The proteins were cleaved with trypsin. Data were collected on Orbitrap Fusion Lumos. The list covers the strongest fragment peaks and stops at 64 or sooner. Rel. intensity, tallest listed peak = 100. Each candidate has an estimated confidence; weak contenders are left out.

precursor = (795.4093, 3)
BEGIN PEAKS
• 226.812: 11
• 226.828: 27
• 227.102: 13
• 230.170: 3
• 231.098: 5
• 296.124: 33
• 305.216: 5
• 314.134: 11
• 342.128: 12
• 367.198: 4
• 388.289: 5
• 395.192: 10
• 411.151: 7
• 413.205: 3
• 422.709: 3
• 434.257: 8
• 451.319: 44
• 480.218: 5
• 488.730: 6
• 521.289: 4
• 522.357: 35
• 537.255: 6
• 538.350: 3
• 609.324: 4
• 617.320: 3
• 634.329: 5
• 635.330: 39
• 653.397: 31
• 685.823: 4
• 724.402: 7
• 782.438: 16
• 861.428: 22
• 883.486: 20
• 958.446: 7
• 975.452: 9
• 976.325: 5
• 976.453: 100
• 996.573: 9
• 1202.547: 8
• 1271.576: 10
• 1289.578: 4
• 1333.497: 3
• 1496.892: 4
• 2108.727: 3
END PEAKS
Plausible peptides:
#1 [+304.2071]-Q[+0.9840]SNPEDPESVLTEMAK[+304.2071]	0.98
Elemental formula: C89[13C]14H168N20[15N]4O37S
Precursor error: -0.6 ppm
Measured neutral mass: 2383.206 Da
Residues whose order the peaks leave open: P4-E5, P7-E8
Assigned peaks: 227.102 PE internal | 231.098 TE internal | 296.124 PES-H2O internal | 305.216 whole tag | 314.134 PES internal | 342.128 PED internal | 413.205 PESV internal | 434.257 b1 | 451.319 y1 | 521.289 b2 | 522.357 y2 | 617.320 b3-H2O | 635.330 b3 | 653.397 y3 | 782.438 y4 | 861.428 b5 | 883.486 y5 | 958.446 b6-H2O | 976.453 b6 | 996.573 y6 | 1202.547 b8 | 1271.576 b9-H2O | 1289.578 b9